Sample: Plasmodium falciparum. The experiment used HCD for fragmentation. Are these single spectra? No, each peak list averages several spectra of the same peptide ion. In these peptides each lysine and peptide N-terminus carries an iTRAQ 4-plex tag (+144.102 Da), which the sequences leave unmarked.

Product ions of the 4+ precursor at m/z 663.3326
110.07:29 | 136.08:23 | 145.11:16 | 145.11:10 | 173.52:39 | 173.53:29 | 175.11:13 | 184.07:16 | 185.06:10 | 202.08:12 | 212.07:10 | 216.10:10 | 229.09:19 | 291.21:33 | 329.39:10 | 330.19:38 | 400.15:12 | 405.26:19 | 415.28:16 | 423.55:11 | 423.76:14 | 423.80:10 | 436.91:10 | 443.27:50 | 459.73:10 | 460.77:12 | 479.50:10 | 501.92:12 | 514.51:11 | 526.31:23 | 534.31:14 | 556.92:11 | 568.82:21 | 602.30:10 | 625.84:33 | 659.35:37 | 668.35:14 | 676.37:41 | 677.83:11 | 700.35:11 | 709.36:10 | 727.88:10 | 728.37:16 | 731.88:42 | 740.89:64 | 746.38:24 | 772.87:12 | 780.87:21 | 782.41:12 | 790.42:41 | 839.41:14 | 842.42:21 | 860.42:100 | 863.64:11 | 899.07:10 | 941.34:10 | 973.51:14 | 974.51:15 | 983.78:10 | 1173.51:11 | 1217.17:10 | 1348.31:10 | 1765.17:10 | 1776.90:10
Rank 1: NAITDSNIVETNS[+79.9663]FNKENK
Confidence: 0.98
Molecular formula: C101[13C]9H181N29[15N]3O41P
Matched intensity: 58%
Identified fragments:
110.07:29 = unknown | 136.08:23 = unknown | 145.11:16 = tag ion | 145.11:10 = unknown | 173.52:39 = unknown | 173.53:29 = unknown | 175.11:13 = unknown | 184.07:16 = int. SN-H2O | 185.06:10 = unknown | 202.08:12 = int. SN | 212.07:10 = unknown | 216.10:10 = int. TN | 229.09:19 = unknown | 291.21:33 = y1 | 329.39:10 = unknown | 330.19:38 = b2 | 400.15:12 = unknown | 405.26:19 = y2 | 415.28:16 = a3 | 423.55:11 = unknown | 423.76:14 = unknown | 423.80:10 = unknown | 436.91:10 = unknown | 443.27:50 = b3 | 459.73:10 = unknown | 460.77:12 = y5++ | 479.50:10 = unknown | 501.92:12 = unknown | 514.51:11 = unknown | 526.31:23 = b4-H2O | 534.31:14 = y3 | 556.92:11 = unknown | 568.82:21 = y7-H3PO4++ | 602.30:10 = unknown | 625.84:33 = y8-H3PO4++ | 659.35:37 = b5 | 668.35:14 = unknown | 676.37:41 = y9-H3PO4++ | 677.83:11 = unknown | 700.35:11 = unknown | 709.36:10 = unknown | 727.88:10 = unknown | 728.37:16 = b6-H2O | 731.88:42 = unknown | 740.89:64 = y10-H3PO4++ | 746.38:24 = b6 | 772.87:12 = unknown | 780.87:21 = y10-H2O++ | 782.41:12 = unknown | 790.42:41 = y11-H3PO4++ | 839.41:14 = y11++ | 842.42:21 = b7-H2O | 860.42:100 = b7 | 863.64:11 = unknown | 899.07:10 = unknown | 941.34:10 = unknown | 973.51:14 = b8 | 974.51:15 = b8 M+1 | 983.78:10 = unknown | 1173.51:11 = unknown | 1217.17:10 = unknown | 1348.31:10 = unknown | 1765.17:10 = unknown | 1776.90:10 = unknown